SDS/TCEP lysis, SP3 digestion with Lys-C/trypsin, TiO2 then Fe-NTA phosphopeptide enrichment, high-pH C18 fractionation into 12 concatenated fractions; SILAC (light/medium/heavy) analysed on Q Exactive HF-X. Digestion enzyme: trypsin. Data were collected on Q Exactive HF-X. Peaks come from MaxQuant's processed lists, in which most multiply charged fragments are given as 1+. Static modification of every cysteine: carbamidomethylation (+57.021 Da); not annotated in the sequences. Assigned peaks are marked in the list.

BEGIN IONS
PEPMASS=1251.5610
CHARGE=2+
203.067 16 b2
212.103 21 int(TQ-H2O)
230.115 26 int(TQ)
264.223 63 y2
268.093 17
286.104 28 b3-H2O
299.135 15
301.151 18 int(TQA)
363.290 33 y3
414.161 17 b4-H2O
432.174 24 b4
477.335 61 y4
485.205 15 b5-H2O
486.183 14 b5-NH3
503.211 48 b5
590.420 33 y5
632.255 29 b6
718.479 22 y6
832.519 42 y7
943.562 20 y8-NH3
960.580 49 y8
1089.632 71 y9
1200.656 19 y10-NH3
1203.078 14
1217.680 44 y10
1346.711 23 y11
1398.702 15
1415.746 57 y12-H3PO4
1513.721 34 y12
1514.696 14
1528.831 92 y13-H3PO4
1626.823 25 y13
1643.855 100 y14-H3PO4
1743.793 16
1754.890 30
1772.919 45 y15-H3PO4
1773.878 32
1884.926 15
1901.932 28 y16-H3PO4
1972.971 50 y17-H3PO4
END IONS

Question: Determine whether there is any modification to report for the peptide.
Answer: Yes. To be listed: phosphorylation on S10 and a SILAC label on K21.

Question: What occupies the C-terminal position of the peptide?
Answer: Lysine, K.

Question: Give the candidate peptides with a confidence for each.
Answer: DSTQAEEDLS(ph)EQEQNQLNVLK(+4) (very high, 99%)

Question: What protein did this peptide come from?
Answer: Nitric oxide-associated protein 1 (NOA1, Q8NC60), residues 410 to 430.

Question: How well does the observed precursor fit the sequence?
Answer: m/z calculated: 1251.5627. Resulting error: -1.4 ppm.

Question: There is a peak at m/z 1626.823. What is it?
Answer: The ion observed at m/z 1626.823 is y13. It represents the last 13 residues (LSEQEQNQLNVLK), charge 1+.